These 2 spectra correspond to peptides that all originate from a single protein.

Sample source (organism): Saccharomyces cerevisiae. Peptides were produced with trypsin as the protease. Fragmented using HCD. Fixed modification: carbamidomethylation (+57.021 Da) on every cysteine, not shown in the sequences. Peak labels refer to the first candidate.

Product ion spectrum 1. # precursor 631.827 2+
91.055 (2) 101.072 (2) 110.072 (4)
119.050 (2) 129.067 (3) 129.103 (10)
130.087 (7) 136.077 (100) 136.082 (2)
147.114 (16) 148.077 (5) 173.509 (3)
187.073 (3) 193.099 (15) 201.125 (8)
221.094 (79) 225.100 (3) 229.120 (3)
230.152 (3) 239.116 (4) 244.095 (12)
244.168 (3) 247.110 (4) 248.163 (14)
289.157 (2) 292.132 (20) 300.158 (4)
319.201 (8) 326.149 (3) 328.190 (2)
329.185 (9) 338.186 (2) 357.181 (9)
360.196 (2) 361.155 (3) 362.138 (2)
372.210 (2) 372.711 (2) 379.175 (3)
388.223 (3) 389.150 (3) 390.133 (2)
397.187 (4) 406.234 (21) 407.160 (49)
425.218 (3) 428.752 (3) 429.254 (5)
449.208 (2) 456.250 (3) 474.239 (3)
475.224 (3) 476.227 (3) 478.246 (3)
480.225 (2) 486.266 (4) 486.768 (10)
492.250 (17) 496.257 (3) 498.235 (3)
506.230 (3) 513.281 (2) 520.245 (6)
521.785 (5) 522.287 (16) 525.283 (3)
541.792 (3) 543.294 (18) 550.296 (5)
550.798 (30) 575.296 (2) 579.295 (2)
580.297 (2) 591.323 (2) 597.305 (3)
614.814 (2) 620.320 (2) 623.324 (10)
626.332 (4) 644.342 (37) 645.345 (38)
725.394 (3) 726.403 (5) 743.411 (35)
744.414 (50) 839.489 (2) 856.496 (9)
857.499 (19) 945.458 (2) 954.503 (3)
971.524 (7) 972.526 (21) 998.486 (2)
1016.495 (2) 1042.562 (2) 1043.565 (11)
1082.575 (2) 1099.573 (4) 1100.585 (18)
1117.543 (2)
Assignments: y1 +K (147.114), y2 +T (248.163), y3 +A (319.201), y4 +S (406.234), y5 +H (543.294), y6 +T (644.342), y7 +V (743.411), y7²⁺ (372.210), y8 +I (856.496), y8²⁺ (428.752), y9 +D (971.524), y9²⁺ (486.266), y10 +A (1042.562), y10²⁺ (521.785), y11²⁺ +G (550.296), b2 +YG (221.094), b3 +A (292.132), b4 +D (407.160), b5 +I (520.245), y1-H2O (129.103), y1-NH3 (130.087), y2-H2O (230.152), y4-H2O (388.223), y5-H2O (525.283), y6-H2O (626.332), y7-H2O (725.394), y9-NH3 (954.503), b4-H2O (389.150), a2 (193.099), a5 (492.250), internal-GA-CO (101.072), internal-GA (129.067), internal-AD (187.073), internal-VT (201.125), internal-HS (225.100), internal-DI (229.120), internal-TH (239.116), internal-GAD (244.095), internal-ADI (300.158), internal-THS (326.149), internal-DIV (328.190), internal-VTH (338.186), internal-GADI (357.181), internal-THSA (397.187), internal-VTHS (425.218), immonium H (110.072), immonium Y (136.077)
Leading candidate: YGADIVTHSATK
Certainty: almost certain

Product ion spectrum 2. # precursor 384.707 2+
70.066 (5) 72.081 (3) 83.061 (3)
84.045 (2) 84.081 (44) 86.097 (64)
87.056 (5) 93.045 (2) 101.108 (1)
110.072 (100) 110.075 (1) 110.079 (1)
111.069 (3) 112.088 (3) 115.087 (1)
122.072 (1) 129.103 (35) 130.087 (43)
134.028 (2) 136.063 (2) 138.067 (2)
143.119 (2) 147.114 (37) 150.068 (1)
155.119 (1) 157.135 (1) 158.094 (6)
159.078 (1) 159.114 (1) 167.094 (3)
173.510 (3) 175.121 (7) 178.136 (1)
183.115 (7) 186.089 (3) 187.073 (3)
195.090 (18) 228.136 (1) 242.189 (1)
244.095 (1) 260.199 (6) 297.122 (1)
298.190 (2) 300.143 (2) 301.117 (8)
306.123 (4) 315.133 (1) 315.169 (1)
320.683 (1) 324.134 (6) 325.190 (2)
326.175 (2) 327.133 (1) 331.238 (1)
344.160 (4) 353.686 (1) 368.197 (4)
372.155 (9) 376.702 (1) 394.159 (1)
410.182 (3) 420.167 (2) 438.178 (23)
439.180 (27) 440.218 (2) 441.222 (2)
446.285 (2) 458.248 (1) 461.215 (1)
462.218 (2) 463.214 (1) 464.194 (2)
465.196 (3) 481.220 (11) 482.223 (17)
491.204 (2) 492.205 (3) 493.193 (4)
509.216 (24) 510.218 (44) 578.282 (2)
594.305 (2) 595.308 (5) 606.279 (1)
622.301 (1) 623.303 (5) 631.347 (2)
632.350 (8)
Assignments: y1 +K (147.114), y2 +L (260.199), y3 +A (331.238), y6 +GEN (631.347), b2 +HG (195.090), b3 +E (324.134), b4 +N (438.178), b5 +A (509.216), b6 +L (622.301), y1-H2O (129.103), y1-NH3 (130.087), y2-H2O (242.189), b3-H2O (306.123), b4-H2O (420.167), b5-H2O (491.204), a2 (167.094), a4 (410.182), a5 (481.220), a6 (594.305), internal-NA-CO (158.094), internal-GE-CO (159.078), internal-NA (186.089), internal-GE (187.073), internal-EN (244.095), internal-ENA-H2O (297.122), internal-GEN (301.117), internal-ENA (315.133), internal-GENA (372.155), immonium E-H2O (84.045), immonium K-NH3 (84.081), immonium L/I (86.097), immonium N (87.056), immonium K (101.108), immonium H (110.072)
Leading candidate: HGENALK
Certainty: almost certain

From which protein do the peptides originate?
Homocysteine/cysteine synthase (MET17, P06106).

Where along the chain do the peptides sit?
YGADIVTHSATK (198-209), HGENALK (299-305).

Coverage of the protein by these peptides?
Coverage by residue: 19 of 444 (4%).